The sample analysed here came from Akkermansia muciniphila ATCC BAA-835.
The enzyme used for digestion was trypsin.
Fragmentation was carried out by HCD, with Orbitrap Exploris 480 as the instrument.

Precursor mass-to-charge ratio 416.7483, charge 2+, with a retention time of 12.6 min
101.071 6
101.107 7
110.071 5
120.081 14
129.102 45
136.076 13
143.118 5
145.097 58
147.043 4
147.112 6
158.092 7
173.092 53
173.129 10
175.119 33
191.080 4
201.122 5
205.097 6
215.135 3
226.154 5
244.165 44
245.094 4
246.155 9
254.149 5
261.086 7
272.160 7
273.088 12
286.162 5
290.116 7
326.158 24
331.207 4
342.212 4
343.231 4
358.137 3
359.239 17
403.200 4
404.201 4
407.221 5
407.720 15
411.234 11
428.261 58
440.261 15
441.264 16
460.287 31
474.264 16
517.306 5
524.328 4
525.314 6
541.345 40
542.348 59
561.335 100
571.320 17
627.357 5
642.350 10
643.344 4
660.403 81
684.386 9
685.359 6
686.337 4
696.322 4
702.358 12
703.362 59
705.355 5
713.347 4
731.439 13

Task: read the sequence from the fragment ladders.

The precursor m/z of 416.7483 at charge 2+ translates to a neutral mass of 831.482 Da.

y series (read from the C-terminus; start 19.018, water plus a proton):
y1 175.119: +156.101 = R
y2 246.155: +71.036 = A
y3 359.239: +113.084 = L/I
y4 460.287: +101.048 = T
y5 561.335: +101.048 = T
y6 660.403: +99.068 = V
y7 731.439: +71.036 = A
How far from the last y ion to MH+? 101.05 = T

b series, read from the N-terminus, beginning at a proton (1.007):
b2 173.092: +172.085 = a gap, perhaps A + T
b3 272.160: +99.068 = V

Sequence matched: TAVTTLAR (theoretical mass 831.481 Da). The ladders do not distinguish L from I.

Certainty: very strong, 99%
Ions assigned:
- 145.097: a2
- 158.092: y1-NH3
- 173.092: b2
- 173.129: int(VT-CO)
- 175.119: y1
- 201.122: int(VT)
- 244.165: a3
- 246.155: y2
- 254.149: b3-H2O
- 272.160: b3
- 342.212: y3-NH3
- 359.239: y3
- 460.287: y4
- 561.335: y5
- 660.403: y6
- 731.439: y7